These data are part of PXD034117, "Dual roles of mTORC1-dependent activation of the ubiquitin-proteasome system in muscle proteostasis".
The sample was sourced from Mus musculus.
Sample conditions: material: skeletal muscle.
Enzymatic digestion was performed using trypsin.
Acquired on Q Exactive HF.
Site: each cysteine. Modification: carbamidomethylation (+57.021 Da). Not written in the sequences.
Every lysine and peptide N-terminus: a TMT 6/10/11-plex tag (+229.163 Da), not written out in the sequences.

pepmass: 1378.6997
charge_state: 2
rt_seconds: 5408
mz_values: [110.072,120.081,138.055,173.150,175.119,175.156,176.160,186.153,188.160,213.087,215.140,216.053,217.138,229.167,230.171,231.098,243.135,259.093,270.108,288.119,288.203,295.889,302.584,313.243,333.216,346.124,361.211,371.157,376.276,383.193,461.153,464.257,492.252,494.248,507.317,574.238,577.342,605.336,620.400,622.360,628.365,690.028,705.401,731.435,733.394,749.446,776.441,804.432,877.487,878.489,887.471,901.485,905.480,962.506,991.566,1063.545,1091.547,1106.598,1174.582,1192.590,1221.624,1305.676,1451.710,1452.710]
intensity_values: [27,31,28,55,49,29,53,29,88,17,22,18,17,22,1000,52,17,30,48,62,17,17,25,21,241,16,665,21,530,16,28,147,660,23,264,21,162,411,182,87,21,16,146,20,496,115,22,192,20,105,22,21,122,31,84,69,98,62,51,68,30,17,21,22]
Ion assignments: int. ET-H2O (213.087) | int. TI (215.140) | tag ion (230.171) | int. ET (231.098) | int. IE (243.135) | int. EE (259.093) | int. TGE-H2O (270.108) | int. TGE (288.119) | a1+ (333.216) | int. TED (346.124) | b1+ (361.211) | y1+ (376.276) | int. TEDD (461.153) | a2+ (464.257) | b2+ (492.252) | y2+ (507.317) | a3+ (577.342) | b3+ (605.336) | y3+ (620.400) | a4+ (705.401) | y4-H2O+ (731.435) | b4+ (733.394) | y4+ (749.446) | a5+ (776.441) | b5+ (804.432) | a6+ (877.487) | y5+ (878.489) | b6-H2O+ (887.471) | b6+ (905.480) | b7+ (962.506) | y6+ (991.566) | a8+ (1063.545) | b8+ (1091.547) | y7+ (1106.598) | b9-H2O+ (1174.582) | b9+ (1192.590) | y8+ (1221.624) | b10+ (1305.676) | y10+ (1451.710) | y10+ isotope (1452.710)
Match: MMLQATGETITEDDIEELMK
Confidence: 0.99
Modifications: only the fixed ones
Elemental formula: C111[13C]8H200N24[15N]2O41S3
Calculated monoisotopic mass: 2755.3736 Da
Precursor mass error: +4.1 ppm
Explained intensity: 89%
Bonds covered: 18 of 19
Protein match: Troponin C, slow skeletal and cardiac muscles (Tnnc1, P19123)
Position in protein: 119-138
Protein's organism: Mus musculus
Residues the ladder does not order: T11-E12